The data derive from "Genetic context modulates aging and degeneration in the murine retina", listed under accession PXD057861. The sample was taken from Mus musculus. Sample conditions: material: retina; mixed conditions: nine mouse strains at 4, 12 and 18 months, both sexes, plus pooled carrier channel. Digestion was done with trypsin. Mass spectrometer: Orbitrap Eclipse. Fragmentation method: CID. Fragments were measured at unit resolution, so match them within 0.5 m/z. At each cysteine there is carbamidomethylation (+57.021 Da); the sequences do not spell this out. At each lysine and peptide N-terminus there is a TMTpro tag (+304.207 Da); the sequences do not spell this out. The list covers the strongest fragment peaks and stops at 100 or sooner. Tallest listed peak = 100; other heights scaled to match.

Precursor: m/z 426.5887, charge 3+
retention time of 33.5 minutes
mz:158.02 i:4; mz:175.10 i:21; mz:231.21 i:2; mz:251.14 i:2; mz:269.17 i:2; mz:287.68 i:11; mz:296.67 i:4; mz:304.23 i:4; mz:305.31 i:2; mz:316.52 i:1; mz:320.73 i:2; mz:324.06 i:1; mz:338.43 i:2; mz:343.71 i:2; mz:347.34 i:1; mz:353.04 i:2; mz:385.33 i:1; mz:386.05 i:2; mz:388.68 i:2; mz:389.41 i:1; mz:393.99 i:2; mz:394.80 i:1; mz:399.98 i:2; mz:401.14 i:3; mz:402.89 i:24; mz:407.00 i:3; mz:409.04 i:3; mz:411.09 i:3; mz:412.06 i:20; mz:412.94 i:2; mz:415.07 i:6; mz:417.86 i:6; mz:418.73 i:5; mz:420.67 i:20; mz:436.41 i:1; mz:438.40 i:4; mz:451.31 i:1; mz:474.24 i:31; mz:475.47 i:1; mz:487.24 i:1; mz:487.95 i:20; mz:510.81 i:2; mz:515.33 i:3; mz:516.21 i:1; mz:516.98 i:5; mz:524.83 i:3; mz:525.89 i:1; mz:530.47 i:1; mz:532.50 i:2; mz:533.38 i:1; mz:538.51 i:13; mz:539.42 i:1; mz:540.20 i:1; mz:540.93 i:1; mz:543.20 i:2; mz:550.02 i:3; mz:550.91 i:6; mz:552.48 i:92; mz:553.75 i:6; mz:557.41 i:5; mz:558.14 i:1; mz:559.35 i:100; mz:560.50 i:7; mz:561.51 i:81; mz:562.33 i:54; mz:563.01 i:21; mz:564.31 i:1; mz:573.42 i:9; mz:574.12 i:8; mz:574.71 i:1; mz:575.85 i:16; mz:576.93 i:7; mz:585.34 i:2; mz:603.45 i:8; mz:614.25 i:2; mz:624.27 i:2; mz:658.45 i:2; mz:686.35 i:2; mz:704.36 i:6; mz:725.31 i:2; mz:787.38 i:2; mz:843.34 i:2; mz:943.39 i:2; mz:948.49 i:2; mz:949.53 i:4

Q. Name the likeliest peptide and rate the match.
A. LRTEAVER
P(correct): 0.99

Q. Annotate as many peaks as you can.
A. 552.48 (b7^2), 474.24 (y4), 402.89 (b4^2), 175.10 (y1), 487.95 (b6^2), 420.67 (prec-18^3), 287.68 (b2^2 or y7^3), 603.45 (y5), 704.36 (y6), 557.41 (b2-17), 158.02 (y1-17), 438.40 (b5^2), 304.23 (y2), 658.45 (b3-17)

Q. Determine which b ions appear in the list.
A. b4, b5, b6 and b7.